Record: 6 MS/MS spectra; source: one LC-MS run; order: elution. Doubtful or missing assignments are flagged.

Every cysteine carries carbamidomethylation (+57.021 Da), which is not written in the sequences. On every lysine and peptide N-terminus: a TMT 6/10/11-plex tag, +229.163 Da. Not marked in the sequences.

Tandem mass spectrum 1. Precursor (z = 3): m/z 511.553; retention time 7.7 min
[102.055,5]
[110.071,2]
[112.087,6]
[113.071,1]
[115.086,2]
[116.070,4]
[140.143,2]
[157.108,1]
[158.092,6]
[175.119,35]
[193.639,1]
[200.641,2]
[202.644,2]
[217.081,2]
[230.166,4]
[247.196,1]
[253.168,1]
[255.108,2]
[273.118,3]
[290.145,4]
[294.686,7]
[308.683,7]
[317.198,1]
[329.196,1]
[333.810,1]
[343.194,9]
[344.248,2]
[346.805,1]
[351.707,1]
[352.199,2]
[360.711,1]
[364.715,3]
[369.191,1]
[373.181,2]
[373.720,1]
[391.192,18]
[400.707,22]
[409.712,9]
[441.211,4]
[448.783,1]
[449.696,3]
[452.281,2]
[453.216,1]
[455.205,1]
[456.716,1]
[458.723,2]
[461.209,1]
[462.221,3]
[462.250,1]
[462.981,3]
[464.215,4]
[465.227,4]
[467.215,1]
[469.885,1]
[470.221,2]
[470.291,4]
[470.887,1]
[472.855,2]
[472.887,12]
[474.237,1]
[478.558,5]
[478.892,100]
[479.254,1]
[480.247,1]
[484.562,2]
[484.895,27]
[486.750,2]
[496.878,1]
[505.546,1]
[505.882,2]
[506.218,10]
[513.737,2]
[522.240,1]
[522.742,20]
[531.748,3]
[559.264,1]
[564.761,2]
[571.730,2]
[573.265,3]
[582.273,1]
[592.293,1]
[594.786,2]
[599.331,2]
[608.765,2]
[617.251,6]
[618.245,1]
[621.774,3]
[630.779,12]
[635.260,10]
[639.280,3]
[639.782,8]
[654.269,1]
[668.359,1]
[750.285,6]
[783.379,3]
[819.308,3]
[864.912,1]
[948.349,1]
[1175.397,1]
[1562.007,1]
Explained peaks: y1 +R 175.119, y2 +D 290.145, y3 +T 391.192, y4 +D 506.218, y5 +E 635.260, y6 +D 750.285, b1++ +R 193.639, b3++ +TE 308.683, b5++ +S[Phospho]D 449.696, b7++ +ED 571.730, y1-H2O 157.108, y1-NH3 158.092, y2-NH3 273.118, y3-H2O 373.181, y5-H2O 617.251, y7-H3PO4 819.308, y8-H3PO4 948.349, b2-NH3 470.291, b3-NH3 599.331, b4-H3PO4++ 343.194, b5-H3PO4++ 400.707, b6-H3PO4++ 465.227, b7-H3PO4++ 522.742, b8-H3PO4++ 573.265, b9-H3PO4++ 630.779, prec-H3PO4+++ 478.892, prec-H2O+++ 505.546, int(DT) 217.081, E immonium 102.055, R-NH3 immonium 112.087, prec-H2O+++ M+1 505.882
Top hit: RTES[Phospho]DEDTDR
Confidence: very high
Not ruled out: nothing close
Calculated mass: 1531.6355 Da; Bonds covered: 8 of 9; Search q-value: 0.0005; Precursor neutral mass: 1531.637 Da; Order not fixed by the main ion series: T2-E3

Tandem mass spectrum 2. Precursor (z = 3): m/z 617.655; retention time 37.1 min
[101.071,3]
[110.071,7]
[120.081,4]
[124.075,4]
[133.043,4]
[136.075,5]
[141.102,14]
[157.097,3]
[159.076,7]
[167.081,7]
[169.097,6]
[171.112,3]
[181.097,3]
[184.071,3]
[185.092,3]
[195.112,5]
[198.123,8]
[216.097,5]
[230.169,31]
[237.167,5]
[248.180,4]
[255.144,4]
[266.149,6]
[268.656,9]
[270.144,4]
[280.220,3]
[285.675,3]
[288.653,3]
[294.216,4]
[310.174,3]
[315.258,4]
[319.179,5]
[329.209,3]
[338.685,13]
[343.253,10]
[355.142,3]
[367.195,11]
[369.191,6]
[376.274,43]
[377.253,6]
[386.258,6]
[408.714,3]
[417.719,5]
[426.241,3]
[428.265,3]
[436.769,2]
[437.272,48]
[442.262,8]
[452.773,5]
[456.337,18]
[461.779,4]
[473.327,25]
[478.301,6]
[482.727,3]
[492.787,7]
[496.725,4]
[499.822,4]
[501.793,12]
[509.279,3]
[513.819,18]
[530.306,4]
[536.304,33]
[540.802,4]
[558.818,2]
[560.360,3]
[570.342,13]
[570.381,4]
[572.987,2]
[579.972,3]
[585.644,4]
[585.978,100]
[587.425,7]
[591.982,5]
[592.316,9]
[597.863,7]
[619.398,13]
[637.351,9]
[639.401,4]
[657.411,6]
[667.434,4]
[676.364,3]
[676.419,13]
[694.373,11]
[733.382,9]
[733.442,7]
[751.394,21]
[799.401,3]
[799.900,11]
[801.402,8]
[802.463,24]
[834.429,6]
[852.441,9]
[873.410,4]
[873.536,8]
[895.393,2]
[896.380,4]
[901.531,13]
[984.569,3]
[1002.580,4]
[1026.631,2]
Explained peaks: y1 +K 376.274, y2 +C 536.304, y2++ 268.656, y3 +T 637.351, y3++ 319.179, y4 +G 694.373, y5 +G 751.394, y6 +T 852.441, b1 +I 343.253, b2 +I 456.337, b3 +Y 619.398, b4 +G 676.419, b5 +G 733.442, y3-H2O++ 310.174, y4-H2O 676.364, y4-H2O++ 338.685, y5-H2O 733.382, y5-H2O++ 367.195, y6-H2O 834.429, y6-H2O++ 417.719, b6-H3PO4 802.463, b7-H3PO4 901.531, b8-H3PO4 1002.580, a1 315.258, int(TGG) 216.097, C(cam) immonium 133.043, Y immonium 136.075, tag ion 230.169
Top hit: IIYGGS[Phospho]VTGGTCK
Confidence: very high
Not ruled out: nothing close
Calculated mass: 1849.9415 Da; Bonds covered: 11 of 12; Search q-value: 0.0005; Precursor neutral mass: 1849.943 Da; Order not fixed by the main ion series: S6-V7

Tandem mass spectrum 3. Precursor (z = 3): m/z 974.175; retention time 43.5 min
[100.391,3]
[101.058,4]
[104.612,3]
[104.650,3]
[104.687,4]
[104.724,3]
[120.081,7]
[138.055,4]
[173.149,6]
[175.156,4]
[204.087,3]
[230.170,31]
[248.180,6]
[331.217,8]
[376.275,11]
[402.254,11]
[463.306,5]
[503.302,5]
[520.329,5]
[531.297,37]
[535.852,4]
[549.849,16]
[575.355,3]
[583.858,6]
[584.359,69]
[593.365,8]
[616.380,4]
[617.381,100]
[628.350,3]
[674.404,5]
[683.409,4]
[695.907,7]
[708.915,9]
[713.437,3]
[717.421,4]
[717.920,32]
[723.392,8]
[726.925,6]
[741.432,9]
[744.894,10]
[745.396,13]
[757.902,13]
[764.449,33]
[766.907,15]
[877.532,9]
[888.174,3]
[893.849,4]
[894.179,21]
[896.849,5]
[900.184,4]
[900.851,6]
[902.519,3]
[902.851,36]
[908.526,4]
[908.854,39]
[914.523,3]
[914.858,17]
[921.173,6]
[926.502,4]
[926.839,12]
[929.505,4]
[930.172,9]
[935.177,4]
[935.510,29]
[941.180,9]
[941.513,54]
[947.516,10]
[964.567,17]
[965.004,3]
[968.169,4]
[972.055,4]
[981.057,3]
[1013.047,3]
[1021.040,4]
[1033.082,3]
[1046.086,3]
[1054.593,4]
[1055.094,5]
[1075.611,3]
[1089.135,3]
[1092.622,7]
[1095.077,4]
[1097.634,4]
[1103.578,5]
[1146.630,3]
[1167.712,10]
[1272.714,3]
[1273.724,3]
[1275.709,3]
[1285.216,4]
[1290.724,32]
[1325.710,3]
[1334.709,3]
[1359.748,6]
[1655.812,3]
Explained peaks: y1 +K 376.275, y2 +S 463.306, y3 +G 520.329, y4 +P 617.381, y5 +F 764.449, y6 +L 877.532, y7 +S 964.567, y8 +Q 1092.622, y10 +PT 1290.724, y13 +PTS[Phospho] 1655.812, b1 +T 331.217, b2 +A 402.254, b3 +E 531.297, b4 +P 628.350, b5 +I 741.432, b6++ +K 549.849, y10-H2O 1272.714, y11-H3PO4 1359.748, y17-H3PO4++ 1146.630, b7-H3PO4 1167.712, b7-H3PO4++ 584.359, b9-H3PO4++ 683.409, b9-H2O++ 723.392, b10-H3PO4++ 766.907, b16-H3PO4++ 1103.578, a3 503.302, a5 713.437, prec-H3PO4+++ 941.513, prec-H2O+++ 968.169, F immonium 120.081, tag ion 230.170, y10-H2O M+1 1273.724
Top hit: TAEPIKS[Phospho]PTS[Phospho]PTQSLFPGSK
Confidence: high
Not ruled out: nothing close
Calculated mass: 2919.5004 Da; Bonds covered: 16 of 19; Precursor neutral mass: 2919.503 Da; Order not fixed by the main ion series: P8-S10, P11-T12

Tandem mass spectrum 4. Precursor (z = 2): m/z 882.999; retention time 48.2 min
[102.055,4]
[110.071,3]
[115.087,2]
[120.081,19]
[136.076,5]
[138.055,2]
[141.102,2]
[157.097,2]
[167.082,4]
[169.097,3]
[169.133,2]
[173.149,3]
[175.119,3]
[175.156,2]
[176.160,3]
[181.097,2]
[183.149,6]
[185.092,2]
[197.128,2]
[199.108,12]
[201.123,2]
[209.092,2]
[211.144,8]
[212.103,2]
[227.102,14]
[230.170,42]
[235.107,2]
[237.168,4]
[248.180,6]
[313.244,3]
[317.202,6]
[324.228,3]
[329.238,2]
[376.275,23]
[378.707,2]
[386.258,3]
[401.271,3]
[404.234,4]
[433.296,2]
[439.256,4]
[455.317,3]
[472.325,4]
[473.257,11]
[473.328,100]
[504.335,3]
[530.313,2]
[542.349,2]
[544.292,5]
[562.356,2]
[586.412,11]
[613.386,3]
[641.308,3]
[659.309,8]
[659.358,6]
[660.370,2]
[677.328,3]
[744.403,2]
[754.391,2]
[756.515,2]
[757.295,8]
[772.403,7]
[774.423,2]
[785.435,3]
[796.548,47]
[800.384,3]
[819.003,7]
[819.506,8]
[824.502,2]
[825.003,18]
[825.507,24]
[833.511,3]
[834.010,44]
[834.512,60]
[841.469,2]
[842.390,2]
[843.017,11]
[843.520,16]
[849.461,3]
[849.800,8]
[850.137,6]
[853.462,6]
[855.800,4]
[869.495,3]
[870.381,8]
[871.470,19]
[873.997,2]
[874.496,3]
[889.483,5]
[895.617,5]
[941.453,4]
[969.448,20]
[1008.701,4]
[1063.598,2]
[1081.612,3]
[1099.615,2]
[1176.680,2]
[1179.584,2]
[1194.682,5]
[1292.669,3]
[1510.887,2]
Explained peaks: y1 +K 376.275, y2 +P 473.328, y3 +L 586.412, y5 +PL 796.548, y6 +V 895.617, y7 +L 1008.701, b1 +S 317.202, b2 +S 404.234, b5 +S[Phospho]AD 757.295, b6 +L 870.381, b7 +V 969.448, b9 +PL 1179.584, b10 +L 1292.669, y2-H2O 455.317, b3-H3PO4 473.257, b4-H3PO4 544.292, b6-H3PO4 772.403, b7-H3PO4 871.470, b9-H3PO4 1081.612, b10-H3PO4 1194.682, a6 842.390, a7 941.453, prec-H3PO4++ 834.010, prec-H2O++ 873.997, int(VP-CO) 169.133, int(PL-CO) 183.149, int(VP) 197.128, int(PL) 211.144, int(PLL) 324.228, tag ion 230.170, prec-H3PO4++ M+1 834.512, prec-H2O++ M+1 874.496
Top hit: SSS[Phospho]ADLVPLLPK
Confidence: very high
Not ruled out: nothing close
Calculated mass: 1763.9840 Da; Bonds covered: 8 of 11; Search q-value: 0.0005; Precursor neutral mass: 1763.983 Da; Order not fixed by the main ion series: S3-D5, P8-L9

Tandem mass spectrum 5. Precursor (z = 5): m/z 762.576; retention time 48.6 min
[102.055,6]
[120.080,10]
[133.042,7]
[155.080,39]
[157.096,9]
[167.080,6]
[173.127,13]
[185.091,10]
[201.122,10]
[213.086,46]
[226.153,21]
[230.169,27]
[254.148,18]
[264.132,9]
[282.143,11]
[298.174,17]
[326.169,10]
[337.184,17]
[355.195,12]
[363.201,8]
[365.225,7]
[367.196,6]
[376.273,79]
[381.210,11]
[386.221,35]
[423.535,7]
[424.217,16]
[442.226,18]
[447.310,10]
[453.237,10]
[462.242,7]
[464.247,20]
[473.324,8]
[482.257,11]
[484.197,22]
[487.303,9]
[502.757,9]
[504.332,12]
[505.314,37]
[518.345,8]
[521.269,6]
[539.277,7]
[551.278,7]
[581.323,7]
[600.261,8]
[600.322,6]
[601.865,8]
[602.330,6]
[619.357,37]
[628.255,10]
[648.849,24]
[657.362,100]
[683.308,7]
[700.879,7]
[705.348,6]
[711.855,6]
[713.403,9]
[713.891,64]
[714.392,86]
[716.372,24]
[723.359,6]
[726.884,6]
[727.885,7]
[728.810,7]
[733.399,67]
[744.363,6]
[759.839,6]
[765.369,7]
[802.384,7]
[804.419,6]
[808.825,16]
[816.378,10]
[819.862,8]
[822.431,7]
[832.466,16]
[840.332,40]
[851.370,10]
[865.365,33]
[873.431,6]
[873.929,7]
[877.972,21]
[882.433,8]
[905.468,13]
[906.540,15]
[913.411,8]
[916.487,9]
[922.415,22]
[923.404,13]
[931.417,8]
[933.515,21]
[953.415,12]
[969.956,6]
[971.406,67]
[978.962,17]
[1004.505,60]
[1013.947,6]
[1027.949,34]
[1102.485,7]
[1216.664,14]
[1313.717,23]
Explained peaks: y1 +K 376.273, y2 +E 505.314, y3 +N 619.357, y4 +N 733.399, y5 +V 832.466, y6 +T 933.515, y9 +PSV 1216.664, y10 +P 1313.717, y10++ 657.362, y11++ +S 700.879, y15++ 877.972, b2 +SS[Phospho] 484.197, b5 +PLA 765.369, b7 +RT[Phospho] 1102.485, b10++ +PPC 728.810, b11++ +C 808.825, b12++ +L 865.365, b14++ +PD 971.406, b15++ +I 1027.949, y2-H2O 487.303, y3-NH3 602.330, y4-NH3 716.372, y6-NH3 916.487, y9-NH3++ 600.322, y10-NH3++ 648.849, b2-H3PO4 386.221, b7-H3PO4 1004.505, b7-H3PO4++ 502.757, b8-H3PO4++ 551.278, b11-H3PO4++ 759.839, b12-H3PO4++ 816.378, b14-H3PO4++ 922.415, b15-H3PO4++ 978.962, int(PG) 155.080, int(GV) 157.096, int(SP-H2O) 167.080, int(VT-CO) 173.127, int(SP) 185.091, int(VT) 201.122, int(PD) 213.086, int(PGV) 254.148, int(SPP-H2O) 264.132, int(SPP) 282.143, int(LPD) 326.169, int(PGVT) 355.195, int(PPSV) 381.210, int(PGVTS) 442.226, int(PPSVT) 482.257, int(PGVTSP) 539.277, int(PPSVTV) 581.323, int(PPCCL) 628.255, E immonium 102.055, C(cam) immonium 133.042, tag ion 230.169
Top hit: SS[Phospho]PLART[Phospho]PPCCLPDIPGVTSPPSVTVNNEK
Confidence: high
Not ruled out: S[Phospho]SPLART[Phospho]PPCCLPDIPGVTSPPSVTVNNEK [very low]
The fragments leave the site open.
Calculated mass: 3807.8384 Da; Bonds covered: 17 of 29; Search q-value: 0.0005; Precursor neutral mass: 3807.844 Da; Order not fixed by the main ion series: S1-S2, P3-A5, R6-T7, P8-C10, P13-D14, P16-T19, P22-V24

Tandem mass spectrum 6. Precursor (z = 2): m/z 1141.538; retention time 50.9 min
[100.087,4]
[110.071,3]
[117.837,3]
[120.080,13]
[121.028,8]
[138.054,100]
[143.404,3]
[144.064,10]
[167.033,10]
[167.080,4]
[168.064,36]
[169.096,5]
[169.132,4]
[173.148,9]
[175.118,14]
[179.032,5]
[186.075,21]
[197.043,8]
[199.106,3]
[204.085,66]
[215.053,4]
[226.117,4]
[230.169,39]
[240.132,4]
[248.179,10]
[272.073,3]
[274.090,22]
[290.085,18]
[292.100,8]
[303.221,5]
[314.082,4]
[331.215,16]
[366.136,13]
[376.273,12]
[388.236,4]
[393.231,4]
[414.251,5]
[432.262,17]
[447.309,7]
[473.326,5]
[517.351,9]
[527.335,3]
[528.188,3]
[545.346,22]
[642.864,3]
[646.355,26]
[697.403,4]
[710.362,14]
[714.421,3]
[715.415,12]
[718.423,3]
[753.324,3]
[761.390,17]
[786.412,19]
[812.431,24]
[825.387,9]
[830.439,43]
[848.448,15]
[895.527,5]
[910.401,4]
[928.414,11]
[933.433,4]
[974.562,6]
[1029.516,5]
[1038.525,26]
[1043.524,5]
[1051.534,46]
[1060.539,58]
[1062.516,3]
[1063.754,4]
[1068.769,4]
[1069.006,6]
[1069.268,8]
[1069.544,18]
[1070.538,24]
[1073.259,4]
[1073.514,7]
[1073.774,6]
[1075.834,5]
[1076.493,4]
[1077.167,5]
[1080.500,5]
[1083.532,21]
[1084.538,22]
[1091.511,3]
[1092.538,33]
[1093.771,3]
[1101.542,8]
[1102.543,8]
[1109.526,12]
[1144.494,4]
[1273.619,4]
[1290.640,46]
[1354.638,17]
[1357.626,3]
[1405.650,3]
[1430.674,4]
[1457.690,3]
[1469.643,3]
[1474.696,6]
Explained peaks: y1 +R 175.118, y6 710.362, y7 +D 825.387, y10 +FGD 1144.494, y12 +PI 1354.638, b1 +T 331.215, b2 +T 432.262, b3 +L 545.346, b6 +TS[Phospho]D 928.414, y7-CH4SO 761.390, y9-CH4SO 933.433, y10-CH4SO 1080.500, y12-CH4SO 1290.640, b2-H2O 414.251, b3-H2O 527.335, b5-H3PO4 715.415, b6-H3PO4 830.439, b6-H2O 910.401, a1 303.221, a3 517.351, prec-H3PO4++ 1092.538, prec-CH4SO++ 1109.526, F immonium 120.080, tag ion 230.169
Top hit: TTLTS[Phospho]DPIFGDDLGAFM[Oxidation]R
Confidence: low
Not ruled out: TTLT[Phospho]SDPIFGDDLGAFM[Oxidation]R [low]
The fragments leave the site open.
Precursor neutral mass: 2281.061 Da

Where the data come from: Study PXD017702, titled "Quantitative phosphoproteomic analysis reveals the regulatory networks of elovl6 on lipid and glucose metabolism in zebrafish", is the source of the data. Sample source (organism): Danio rerio. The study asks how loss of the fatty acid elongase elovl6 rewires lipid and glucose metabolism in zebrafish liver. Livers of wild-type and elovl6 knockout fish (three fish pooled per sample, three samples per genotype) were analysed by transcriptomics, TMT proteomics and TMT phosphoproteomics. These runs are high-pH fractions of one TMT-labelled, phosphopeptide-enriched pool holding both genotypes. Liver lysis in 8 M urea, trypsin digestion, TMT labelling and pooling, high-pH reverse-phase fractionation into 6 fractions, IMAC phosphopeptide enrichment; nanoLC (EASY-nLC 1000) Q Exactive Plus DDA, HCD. The sample: material: liver; extract: IMAC phosphopeptide enrichment; tmt mix: wild type and elovl6 knockout livers. Digestion protease: trypsin. Peptides were fragmented with HCD and the spectra were recorded on Q Exactive Plus.